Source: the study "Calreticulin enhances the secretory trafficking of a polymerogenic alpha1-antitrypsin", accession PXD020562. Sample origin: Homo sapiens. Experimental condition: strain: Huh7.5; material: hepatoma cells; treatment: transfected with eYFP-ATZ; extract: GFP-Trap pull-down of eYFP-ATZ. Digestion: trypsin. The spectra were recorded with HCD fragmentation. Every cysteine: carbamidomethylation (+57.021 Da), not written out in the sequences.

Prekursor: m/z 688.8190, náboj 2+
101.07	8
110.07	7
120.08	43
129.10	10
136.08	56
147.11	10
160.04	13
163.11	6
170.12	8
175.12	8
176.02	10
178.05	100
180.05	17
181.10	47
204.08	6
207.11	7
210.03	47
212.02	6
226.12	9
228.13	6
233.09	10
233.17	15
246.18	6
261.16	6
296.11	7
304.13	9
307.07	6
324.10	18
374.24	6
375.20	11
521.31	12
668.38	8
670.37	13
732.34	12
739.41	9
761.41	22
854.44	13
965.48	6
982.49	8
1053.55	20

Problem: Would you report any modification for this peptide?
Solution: No, nothing to report.

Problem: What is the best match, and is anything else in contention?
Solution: YCAQDAFFQVK
Conf.: 99%
Also possible: none

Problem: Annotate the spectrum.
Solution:
101.07: imm(Q)
120.08: imm(F)
129.10: y1-H2O+
136.08: imm(Y)
147.11: y1+
246.18: y2+
296.11: a2+
324.10: b2+
374.24: y3+
375.20: internal FQV
521.31: y4+
668.38: y5+
739.41: y6+
854.44: y7+
965.48: y8-NH3+
1053.55: y9+